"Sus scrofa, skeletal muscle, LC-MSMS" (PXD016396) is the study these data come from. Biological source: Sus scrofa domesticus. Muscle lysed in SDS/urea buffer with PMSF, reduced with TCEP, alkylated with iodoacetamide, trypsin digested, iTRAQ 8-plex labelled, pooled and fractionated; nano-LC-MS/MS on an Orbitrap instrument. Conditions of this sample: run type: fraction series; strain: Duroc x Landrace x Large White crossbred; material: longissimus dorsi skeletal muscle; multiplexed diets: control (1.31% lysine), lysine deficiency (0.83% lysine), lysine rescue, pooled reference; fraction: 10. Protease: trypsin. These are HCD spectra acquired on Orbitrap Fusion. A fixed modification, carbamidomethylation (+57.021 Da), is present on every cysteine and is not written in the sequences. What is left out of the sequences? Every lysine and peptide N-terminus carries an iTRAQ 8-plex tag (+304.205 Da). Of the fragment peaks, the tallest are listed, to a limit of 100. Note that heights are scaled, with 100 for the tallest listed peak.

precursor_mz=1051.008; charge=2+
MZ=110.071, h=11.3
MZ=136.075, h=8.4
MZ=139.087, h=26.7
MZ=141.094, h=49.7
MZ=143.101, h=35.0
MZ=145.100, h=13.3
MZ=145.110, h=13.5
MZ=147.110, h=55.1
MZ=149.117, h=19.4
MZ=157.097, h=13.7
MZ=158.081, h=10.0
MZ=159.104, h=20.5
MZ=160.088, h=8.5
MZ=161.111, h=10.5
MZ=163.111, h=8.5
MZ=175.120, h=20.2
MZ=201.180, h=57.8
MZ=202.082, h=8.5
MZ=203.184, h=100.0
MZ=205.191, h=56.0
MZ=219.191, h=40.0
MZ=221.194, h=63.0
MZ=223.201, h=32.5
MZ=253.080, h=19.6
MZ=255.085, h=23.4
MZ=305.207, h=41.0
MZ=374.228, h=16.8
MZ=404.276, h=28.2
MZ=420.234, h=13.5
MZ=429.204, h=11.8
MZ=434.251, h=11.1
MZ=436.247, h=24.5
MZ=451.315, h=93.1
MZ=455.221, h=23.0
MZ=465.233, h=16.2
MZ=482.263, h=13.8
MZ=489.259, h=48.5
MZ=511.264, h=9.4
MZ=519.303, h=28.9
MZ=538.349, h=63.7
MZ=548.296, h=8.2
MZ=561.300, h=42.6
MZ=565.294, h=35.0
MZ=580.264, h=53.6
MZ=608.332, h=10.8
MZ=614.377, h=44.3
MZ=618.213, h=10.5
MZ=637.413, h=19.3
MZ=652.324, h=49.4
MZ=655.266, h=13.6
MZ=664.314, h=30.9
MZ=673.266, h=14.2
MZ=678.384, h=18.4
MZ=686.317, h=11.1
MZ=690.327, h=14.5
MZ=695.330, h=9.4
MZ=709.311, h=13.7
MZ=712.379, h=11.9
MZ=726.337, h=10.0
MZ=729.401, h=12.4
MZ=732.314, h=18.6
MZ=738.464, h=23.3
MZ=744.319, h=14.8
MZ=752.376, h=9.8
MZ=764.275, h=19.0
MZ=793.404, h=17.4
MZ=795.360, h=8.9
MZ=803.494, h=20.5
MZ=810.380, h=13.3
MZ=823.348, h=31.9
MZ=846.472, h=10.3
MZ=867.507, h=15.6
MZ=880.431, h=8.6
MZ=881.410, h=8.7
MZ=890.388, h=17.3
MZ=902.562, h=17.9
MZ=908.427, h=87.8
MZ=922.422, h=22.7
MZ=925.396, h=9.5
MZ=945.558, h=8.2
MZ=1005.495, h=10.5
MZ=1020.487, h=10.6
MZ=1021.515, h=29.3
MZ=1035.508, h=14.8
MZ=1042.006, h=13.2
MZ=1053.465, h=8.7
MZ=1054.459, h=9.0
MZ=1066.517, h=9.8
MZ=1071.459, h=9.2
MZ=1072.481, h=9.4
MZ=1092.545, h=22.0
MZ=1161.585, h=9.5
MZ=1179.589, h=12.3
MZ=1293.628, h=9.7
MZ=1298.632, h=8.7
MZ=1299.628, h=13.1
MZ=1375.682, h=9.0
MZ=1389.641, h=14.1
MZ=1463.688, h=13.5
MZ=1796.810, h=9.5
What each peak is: immonium Y = 136.075; y1+ = 451.315; b1+ = 465.233; b2+ = 580.264; y2+ = 614.377; b3+ = 709.311; y9-H2O++ = 752.376; a4+ = 795.360; y10-NH3++ = 810.380; b4+ = 823.348; y4+ = 880.431; b5+ = 922.422; b6+ = 1035.508; parent-H2O++ = 1042.006; y5+ = 1066.517; y6-H2O+ = 1161.585; y6+ = 1179.589; y8-NH3+ = 1375.682
Peptide: CDENVLWLDYK + a calcium ion in place of two protons (+37.947 Da) (site open), high, 90%
Organism: Sus scrofa
Precursor neutral mass: 2100.001 Da